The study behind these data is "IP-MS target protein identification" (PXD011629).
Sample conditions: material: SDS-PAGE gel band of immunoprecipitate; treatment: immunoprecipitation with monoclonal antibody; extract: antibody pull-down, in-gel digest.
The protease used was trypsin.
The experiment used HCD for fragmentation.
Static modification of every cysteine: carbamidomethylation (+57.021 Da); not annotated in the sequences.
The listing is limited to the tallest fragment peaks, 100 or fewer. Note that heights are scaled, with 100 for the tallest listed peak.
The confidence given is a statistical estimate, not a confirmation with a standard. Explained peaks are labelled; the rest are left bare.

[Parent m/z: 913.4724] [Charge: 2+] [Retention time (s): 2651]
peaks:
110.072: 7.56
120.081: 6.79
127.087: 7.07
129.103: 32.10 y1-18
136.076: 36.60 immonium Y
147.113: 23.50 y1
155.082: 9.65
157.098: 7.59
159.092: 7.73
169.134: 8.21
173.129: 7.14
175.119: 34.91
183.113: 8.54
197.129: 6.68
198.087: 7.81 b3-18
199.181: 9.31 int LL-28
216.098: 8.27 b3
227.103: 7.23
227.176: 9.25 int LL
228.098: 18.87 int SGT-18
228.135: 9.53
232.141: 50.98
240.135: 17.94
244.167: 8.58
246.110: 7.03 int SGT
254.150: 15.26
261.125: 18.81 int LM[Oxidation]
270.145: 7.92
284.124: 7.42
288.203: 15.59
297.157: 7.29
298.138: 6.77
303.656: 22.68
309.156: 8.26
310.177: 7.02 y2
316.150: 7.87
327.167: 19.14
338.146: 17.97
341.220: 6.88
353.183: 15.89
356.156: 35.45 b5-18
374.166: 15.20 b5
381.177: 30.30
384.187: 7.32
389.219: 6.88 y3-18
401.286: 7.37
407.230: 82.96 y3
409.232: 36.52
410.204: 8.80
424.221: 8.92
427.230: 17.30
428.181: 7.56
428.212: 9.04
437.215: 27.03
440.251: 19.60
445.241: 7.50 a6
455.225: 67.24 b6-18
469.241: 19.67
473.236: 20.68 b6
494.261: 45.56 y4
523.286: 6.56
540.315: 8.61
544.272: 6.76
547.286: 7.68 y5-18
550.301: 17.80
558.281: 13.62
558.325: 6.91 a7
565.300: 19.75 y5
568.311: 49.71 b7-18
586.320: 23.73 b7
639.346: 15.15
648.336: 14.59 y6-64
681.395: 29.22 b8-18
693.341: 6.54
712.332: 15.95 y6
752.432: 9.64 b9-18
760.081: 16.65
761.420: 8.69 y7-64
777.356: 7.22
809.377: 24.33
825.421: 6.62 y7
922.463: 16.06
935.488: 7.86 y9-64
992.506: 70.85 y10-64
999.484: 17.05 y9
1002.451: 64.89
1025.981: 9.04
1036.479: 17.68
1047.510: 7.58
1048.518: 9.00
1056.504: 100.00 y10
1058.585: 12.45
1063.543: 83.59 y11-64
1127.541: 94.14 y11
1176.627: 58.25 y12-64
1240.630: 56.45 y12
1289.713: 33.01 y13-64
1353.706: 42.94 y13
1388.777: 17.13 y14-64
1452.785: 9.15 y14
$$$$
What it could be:
1. GASGTVLLAGSSLM[Oxidation]ASPYK (0.99)
Modifications: oxidation on M14
Molecular formula: C79H132N20O27S
Calculated mass: 1824.9292 Da
Matched intensity: 60%
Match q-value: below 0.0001
Protein: Ubinuclein-1 (UBN1, Q9NPG3)
Residues: 1010-1028
Precursor neutral mass: 1824.930 Da
Order taken from the database: G1-S3, G4-T5